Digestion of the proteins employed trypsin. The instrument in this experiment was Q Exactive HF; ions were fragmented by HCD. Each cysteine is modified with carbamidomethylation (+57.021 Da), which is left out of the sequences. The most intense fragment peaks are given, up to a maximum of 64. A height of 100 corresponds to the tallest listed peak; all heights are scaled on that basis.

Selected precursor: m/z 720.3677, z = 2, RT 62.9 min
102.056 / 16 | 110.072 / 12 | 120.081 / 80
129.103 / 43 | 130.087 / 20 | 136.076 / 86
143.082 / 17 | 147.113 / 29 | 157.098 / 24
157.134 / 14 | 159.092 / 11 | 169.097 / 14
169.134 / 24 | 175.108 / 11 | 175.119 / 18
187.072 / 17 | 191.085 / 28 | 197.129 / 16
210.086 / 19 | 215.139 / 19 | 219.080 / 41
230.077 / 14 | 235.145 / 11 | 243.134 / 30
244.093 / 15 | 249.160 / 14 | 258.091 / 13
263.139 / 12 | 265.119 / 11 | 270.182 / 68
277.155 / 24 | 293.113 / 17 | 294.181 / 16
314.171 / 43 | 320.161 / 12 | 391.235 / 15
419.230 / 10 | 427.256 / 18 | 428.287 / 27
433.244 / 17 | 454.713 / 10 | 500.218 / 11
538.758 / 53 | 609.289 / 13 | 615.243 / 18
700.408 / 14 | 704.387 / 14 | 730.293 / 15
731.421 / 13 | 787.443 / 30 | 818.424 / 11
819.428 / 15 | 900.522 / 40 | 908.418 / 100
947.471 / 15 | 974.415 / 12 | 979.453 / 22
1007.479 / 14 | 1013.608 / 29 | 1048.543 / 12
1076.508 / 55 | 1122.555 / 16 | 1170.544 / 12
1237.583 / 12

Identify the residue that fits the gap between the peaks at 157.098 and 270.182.
gap=113.084; residue=leucine or isoleucine (L/I); residue mass=113.084

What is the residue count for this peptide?
It has 13 residues.

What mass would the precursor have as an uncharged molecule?
1438.721 Da, which is the difference m/z − 1.00728 multiplied by 2.

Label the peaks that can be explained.
102.056 = imm(E); 120.081 = imm(F); 129.103 = a2; 130.087 = y1-NH3; 136.076 = imm(Y); 147.113 = y1; 157.098 = b2; 270.182 = b3; 277.155 = y2-NH3; 294.181 = y2; 433.244 = b4; 454.713 = y8²⁺; 500.218 = internal PAMAE; 609.289 = y5; 615.243 = internal PAMAED; 700.408 = b7; 908.418 = y8; 1007.479 = y9; 1170.544 = y10

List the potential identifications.
GVIYVPAMAEDFK, probability 99%
Likely also present: SMFPCFDEPALK (2+), giving 219.080 = b2; 428.287 = y4; 819.428 = y7; 979.453 = y8; 1076.508 = y9